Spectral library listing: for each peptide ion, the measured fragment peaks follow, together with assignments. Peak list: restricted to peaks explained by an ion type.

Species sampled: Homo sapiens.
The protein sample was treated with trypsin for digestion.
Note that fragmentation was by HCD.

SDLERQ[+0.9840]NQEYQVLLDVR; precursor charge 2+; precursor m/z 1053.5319
157.109 1 = y1-H2O
158.093 1 = y1-NH3
175.120 12 = y1
257.163 1 = y2-NH3
274.189 100 = y2
389.218 3 = y3
601.294 1 = b5
615.386 3 = y5
746.340 3 = b12(2+)
831.436 5 = y13(2+)
952.503 39 = y15(2+)
1005.573 3 = y8
1044.532 6 = precursor-H2O(2+)
1045.020 10 = precursor-NH3(2+)
1101.487 4 = b9
1134.628 1 = y9
1262.679 1 = y10
1376.729 1 = y11
1392.625 1 = b11
1505.762 1 = y12
1832.874 52 = b15
1931.963 3 = b16
Estimated confidence: probable

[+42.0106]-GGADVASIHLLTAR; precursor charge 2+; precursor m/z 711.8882
110.071 3 = imm H
129.066 6 = a2
139.050 7 = b2-H2O
157.061 15 = b2
175.119 9 = y1
187.107 4 = internal DV-CO
210.088 11 = b3-H2O
215.103 2 = internal DV
228.098 14 = b3
244.093 4 = internal GAD
246.155 2 = y2
258.145 1 = internal VAS
286.140 2 = internal ADV
325.115 12 = b4-H2O
343.125 100 = b4
347.204 13 = y3
364.235 2 = internal IHL
373.170 2 = internal DVAS
412.263 2 = y7(2+)
414.199 15 = a5
424.187 6 = b5-H2O
442.193 20 = b5
455.776 8 = y8(2+)
460.288 15 = y4
491.295 13 = y9(2+)
495.223 4 = b6-H2O
513.230 10 = b6
540.829 12 = y10(2+)
573.372 18 = y5
582.254 8 = b7-H2O
598.344 9 = y11(2+)
633.860 5 = y12(2+)
693.408 2 = y6-NH3
702.883 12 = precursor-H2O(2+)
823.516 20 = y7
850.410 7 = b9
910.546 56 = y8
981.583 83 = y9
1080.647 15 = y10
1195.677 12 = y11
Estimated confidence: secure

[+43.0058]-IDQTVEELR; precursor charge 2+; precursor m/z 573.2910
101.071 11 = imm Q
102.055 2 = imm E
129.102 100 = a1
157.097 28 = b1
158.093 2 = y1-NH3
175.119 14 = y1
183.112 2 = internal TV-H2O
201.124 7 = internal TV
216.098 5 = internal DQ-CO
229.118 13 = internal VE
244.093 8 = internal DQ
271.176 2 = y2-NH3
272.123 9 = b2
288.203 19 = y2
327.128 8 = internal DQT-H2O
345.141 6 = internal DQT
417.245 11 = y3
428.730 8 = y7-H2O(2+)
483.220 8 = b4-H2O
501.229 2 = b4
528.278 4 = y4-H2O
546.288 35 = y4
645.356 40 = y5
728.393 2 = y6-H2O
746.404 52 = y6
856.451 5 = y7-H2O
857.436 12 = y7-NH3
874.465 21 = y7
971.476 8 = b8
972.463 9 = y8-NH3
989.489 70 = y8
Estimated confidence: secure

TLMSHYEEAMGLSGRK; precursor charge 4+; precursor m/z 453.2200
110.072 7 = imm H
129.103 7 = y1-H2O
136.076 7 = imm Y
143.118 12 = internal GL-CO
147.113 2 = y1
171.113 3 = internal GL
187.145 100 = a2
197.129 3 = b2-H2O
215.140 14 = b2
224.138 7 = y4(2+)
225.099 7 = internal SH
280.680 5 = y5(2+)
293.114 2 = internal YE
301.129 2 = internal HY
301.161 3 = internal SGR
309.191 15 = y6(2+)
338.128 4 = internal MSH-H2O
356.139 7 = internal MSH
360.236 11 = y3
374.712 9 = y7(2+)
388.163 3 = internal SHY
389.149 1 = internal EAMG
410.231 4 = y8(2+)
414.250 1 = internal LSGR
429.259 3 = y4-H2O
447.268 60 = y4
459.892 12 = y12(3+)
474.753 1 = y9(2+)
488.903 8 = y13(3+)
519.204 5 = internal MSHY
530.264 2 = y10-H2O(2+)
532.583 16 = y14(3+)
539.273 4 = y10(2+)
560.352 17 = y5
570.276 4 = b5
599.365 3 = y6-H2O
617.375 67 = y6
620.804 10 = y11(2+)
689.335 5 = y12(2+)
689.839 5 = y12(2+) M+1
732.848 8 = y13(2+)
748.416 12 = y7
819.450 4 = y8
991.429 1 = b8
1240.612 1 = y11
Estimated confidence: secure